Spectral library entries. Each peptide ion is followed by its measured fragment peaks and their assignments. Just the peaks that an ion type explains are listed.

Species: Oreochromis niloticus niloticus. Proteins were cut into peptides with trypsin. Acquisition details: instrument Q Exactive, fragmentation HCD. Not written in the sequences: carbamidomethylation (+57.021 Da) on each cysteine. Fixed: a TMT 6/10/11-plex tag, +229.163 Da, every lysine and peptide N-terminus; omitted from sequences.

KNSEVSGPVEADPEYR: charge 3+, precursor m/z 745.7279
(564.280, 9999) <y4>
(338.183, 3962) <y2>
(459.278, 3198) <b4^2>
(836.454, 3010) <b12^2>
(230.171, 2546) <tag ion>
(580.839, 2152) <b7^2>
(175.119, 1938) <y1>
(552.328, 1317) <b6^2>
(508.812, 1110) <b5^2>
(678.897, 1097) <b9^2>
(743.423, 1047) <b10^2>
(917.552, 814) <b4>
(547.254, 674) <y4-NH3>
(394.757, 671) <b3^2>
(629.365, 626) <b8^2>
(879.387, 576) <y7>
(321.157, 570) <y2-NH3>
(1132.525, 533) <y10>
(1219.560, 515) <y11>
(227.103, 501) <internal PE>
(136.077, 480) <imm Y>
(571.832, 470) <b7-H2O^2>
(155.082, 432) <internal GP>
(1160.663, 431) <b7>
(112.088, 409) <imm R-NH3>
(158.093, 408) <y1-NH3>
(102.056, 406) <imm E>
(351.241, 375) <b2^2>
(739.730, 369) <p-H2O^3>
(750.343, 233) <y6>
(1016.615, 215) <b5>
(1075.501, 196) <y9>
(587.429, 195) <b1>
Assignment confidence: near certain, 99%

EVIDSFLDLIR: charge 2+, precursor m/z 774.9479
(401.288, 9999) <y3>
(175.119, 9340) <y1>
(359.214, 6586) <b1>
(230.171, 5969) <tag ion>
(1148.607, 5419) <b8>
(863.500, 5338) <y7>
(120.081, 5131) <imm F>
(686.395, 4949) <b4>
(458.283, 4742) <b2>
(331.219, 2323) <a1>
(271.177, 2013) <y2-NH3>
(571.368, 1816) <b3>
(920.498, 1784) <b6>
(1091.613, 1729) <y9>
(1190.682, 1690) <y10>
(978.532, 1675) <y8>
(430.287, 1599) <a2>
(199.181, 1330) <internal LI-CO>
(229.119, 1058) <internal ID>
(227.176, 953) <internal LI>
(288.203, 891) <y2>
(1261.689, 886) <b9>
(384.262, 572) <y3-NH3>
(765.941, 548) <p-H2O^2>
(158.093, 522) <y1-NH3>
(516.317, 514) <y4>
(112.088, 492) <imm R-NH3>
(902.483, 458) <b6-H2O>
(376.187, 453) <internal FLD>
(755.417, 436) <b5-H2O>
(499.289, 415) <y4-NH3>
(1033.579, 373) <b7>
(961.500, 357) <y8-NH3>
(463.221, 348) <internal IDSF>
(201.124, 313) <internal ID-CO>
(102.056, 297) <imm E>
(235.108, 295) <internal SF>
Assignment confidence: near certain, 99%

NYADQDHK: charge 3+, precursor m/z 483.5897
(230.171, 9999) <tag ion>
(376.277, 7436) <y1>
(110.072, 7390) <imm H>
(693.342, 3201) <b4>
(257.171, 3031) <y2^2>
(507.277, 2624) <b2>
(513.337, 2324) <y2>
(344.214, 2271) <b1>
(101.071, 1786) <imm Q>
(136.076, 1620) <imm Y>
(370.200, 1384) <y4-NH3^2>
(578.315, 1145) <b3>
(936.424, 1102) <b6>
(369.710, 788) <y4-H2O^2>
(314.685, 761) <y3^2>
(477.919, 761) <p-NH3^3>
(479.284, 640) <a2>
(628.363, 521) <y3>
(316.219, 430) <a1>
(436.228, 427) <y5^2>
(821.401, 424) <b5>
Assignment confidence: near certain, 99%

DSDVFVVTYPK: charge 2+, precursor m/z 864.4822
(473.328, 9999) <y2>
(230.170, 8749) <tag ion>
(547.256, 6209) <b3>
(793.393, 3518) <b5>
(892.461, 3107) <b6>
(376.275, 2718) <y1>
(646.325, 2394) <b4>
(737.440, 1733) <y4>
(636.392, 1707) <y3>
(991.528, 1659) <b7>
(136.076, 1578) <imm Y>
(345.197, 1547) <b1>
(120.081, 1398) <imm F>
(836.508, 1289) <y5>
(1092.575, 984) <b8>
(1074.566, 826) <b8-H2O>
(765.400, 660) <a5>
(1082.641, 589) <y7>
(1237.627, 550) <b9-H2O>
(935.575, 543) <y6>
(432.228, 489) <b2>
(618.330, 411) <a4>
(1181.706, 389) <y8>
(247.144, 372) <internal VF>
(855.971, 364) <p-NH3^2>
(317.202, 327) <a1>
(404.233, 327) <a2>
(1255.635, 312) <b9>
Assignment confidence: near certain, 99%

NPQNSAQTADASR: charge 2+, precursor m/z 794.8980
(344.214, 9999) <b1>
(333.189, 8206) <y3>
(230.171, 8090) <tag ion>
(1245.585, 5605) <y12>
(316.219, 4064) <a1>
(175.119, 3783) <y1>
(786.388, 3471) <p-NH3^2>
(1020.470, 1753) <y10>
(158.093, 1417) <y1-NH3>
(226.119, 1182) <internal PQ>
(1256.613, 1128) <b10>
(683.370, 1065) <b4>
(770.399, 995) <b5>
(841.439, 949) <b6>
(785.894, 923) <p-H2O^2>
(969.495, 844) <b7>
(112.087, 742) <imm R-NH3>
(569.327, 742) <b3>
(519.254, 734) <y5>
(623.297, 699) <y12^2>
(906.425, 647) <y9>
(448.216, 594) <y4>
(620.302, 591) <y6>
(340.162, 586) <internal PQN>
(245.125, 581) <y2-NH3>
(614.784, 547) <y12-NH3^2>
(101.072, 502) <imm Q>
(288.120, 484) <internal TAD>
(819.401, 457) <y8>
(316.163, 285) <y3-NH3>
(1239.582, 284) <b10-NH3>
(1003.446, 283) <y10-NH3>
(748.359, 277) <y7>
(427.195, 276) <internal PQNS>
(1131.506, 249) <y11-NH3>
(315.178, 246) <y3-H2O>
(731.333, 246) <y7-NH3>
(262.152, 245) <y2>
(541.331, 243) <a3>
(1227.574, 233) <y12-H2O>
(159.076, 231) <internal SA>
Assignment confidence: near certain, 99%